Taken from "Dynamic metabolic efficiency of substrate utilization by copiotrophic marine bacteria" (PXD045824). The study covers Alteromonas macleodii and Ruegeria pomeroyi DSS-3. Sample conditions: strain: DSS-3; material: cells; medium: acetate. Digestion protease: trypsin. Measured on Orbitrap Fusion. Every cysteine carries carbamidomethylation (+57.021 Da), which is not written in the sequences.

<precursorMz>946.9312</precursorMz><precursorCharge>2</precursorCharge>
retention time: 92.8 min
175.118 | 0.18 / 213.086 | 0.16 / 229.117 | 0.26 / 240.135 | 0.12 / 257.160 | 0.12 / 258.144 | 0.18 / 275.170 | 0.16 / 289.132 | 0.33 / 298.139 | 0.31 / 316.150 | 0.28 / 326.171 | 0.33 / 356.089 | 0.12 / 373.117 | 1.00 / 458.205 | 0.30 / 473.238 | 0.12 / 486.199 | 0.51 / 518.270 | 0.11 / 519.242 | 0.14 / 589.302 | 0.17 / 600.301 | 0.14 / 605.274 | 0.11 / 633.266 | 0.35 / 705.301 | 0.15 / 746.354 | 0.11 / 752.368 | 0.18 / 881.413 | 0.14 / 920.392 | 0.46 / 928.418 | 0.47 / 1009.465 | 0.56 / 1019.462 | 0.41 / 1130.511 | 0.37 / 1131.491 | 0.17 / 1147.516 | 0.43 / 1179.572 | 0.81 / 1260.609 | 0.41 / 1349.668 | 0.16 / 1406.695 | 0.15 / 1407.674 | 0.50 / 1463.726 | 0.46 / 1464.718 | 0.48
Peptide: CPDLFIQVNTGEEDQK, 0.90
Mods: only the fixed ones; Precursor mass error: -7.6 ppm; Intensity explained: 54%; Bond coverage: 9 of 15; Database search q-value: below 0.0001; Taxon: Ruegeria pomeroyi; Order taken from the database: C1-D3, N9-T10, G11-E12, E13-D14, Q15-K16
Ions assigned: y2 at 275.17, y4 at 519.24, y6 at 705.30, y8 at 920.39, y9 at 1019.46, y10 at 1147.52, y11 at 1260.61, y12 at 1407.67, b3 at 373.12, b4 at 486.20, b5 at 633.27, b6 at 746.35, y2-H2O at 257.16, y2-NH3 at 258.14, y13-NH3++ at 752.37, a4 at 458.21, a5 at 605.27, PD internal at 213.09, DL internal at 229.12, PDL internal at 326.17, PDLF internal at 473.24